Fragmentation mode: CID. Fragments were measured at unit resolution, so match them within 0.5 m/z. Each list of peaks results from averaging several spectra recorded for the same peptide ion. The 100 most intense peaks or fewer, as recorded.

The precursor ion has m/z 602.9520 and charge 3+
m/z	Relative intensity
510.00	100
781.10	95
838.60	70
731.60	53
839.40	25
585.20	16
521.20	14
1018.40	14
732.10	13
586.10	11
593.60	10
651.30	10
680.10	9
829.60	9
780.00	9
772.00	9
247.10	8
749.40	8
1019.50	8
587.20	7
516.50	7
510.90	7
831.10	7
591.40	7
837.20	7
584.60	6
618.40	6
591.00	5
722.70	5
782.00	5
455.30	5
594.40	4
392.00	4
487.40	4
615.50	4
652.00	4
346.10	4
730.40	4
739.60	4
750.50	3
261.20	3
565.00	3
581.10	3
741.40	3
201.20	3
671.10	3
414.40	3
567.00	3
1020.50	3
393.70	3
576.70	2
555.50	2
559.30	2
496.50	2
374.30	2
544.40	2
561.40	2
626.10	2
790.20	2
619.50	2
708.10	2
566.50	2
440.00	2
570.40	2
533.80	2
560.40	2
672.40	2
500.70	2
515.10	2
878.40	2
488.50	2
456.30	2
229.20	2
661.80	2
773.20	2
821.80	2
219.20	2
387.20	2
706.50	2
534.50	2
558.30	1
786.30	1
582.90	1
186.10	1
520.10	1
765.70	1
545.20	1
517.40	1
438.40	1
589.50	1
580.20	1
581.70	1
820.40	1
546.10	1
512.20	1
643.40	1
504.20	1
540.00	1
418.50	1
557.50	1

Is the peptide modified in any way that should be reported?
No, there is none to report.

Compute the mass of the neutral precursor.
1805.834 Da, obtained as 3 × (m/z − 1.00728).

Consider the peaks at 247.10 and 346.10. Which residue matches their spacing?
A gap of 99.00 fits valine (V), residue mass 99.07.

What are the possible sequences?
#1 MDVCETHLHWHTVAK	0.99

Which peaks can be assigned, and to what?
- y13^2+, 781.10
- y14^2+, 838.60
- y12^2+, 731.60
- y13^3+, 521.20
- a6, 651.30
- y11^2+, 680.10
- y14-H2O^2+, 829.60
- y13-H2O^2+, 772.00
- b2, 247.10
- b14^2+, 831.10
- y10^2+, 615.50
- b3, 346.10
- y9^2+, 565.00
- y6, 741.40
- y5, 555.50
- y8^2+, 496.50

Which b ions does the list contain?
b2, b3 and b14.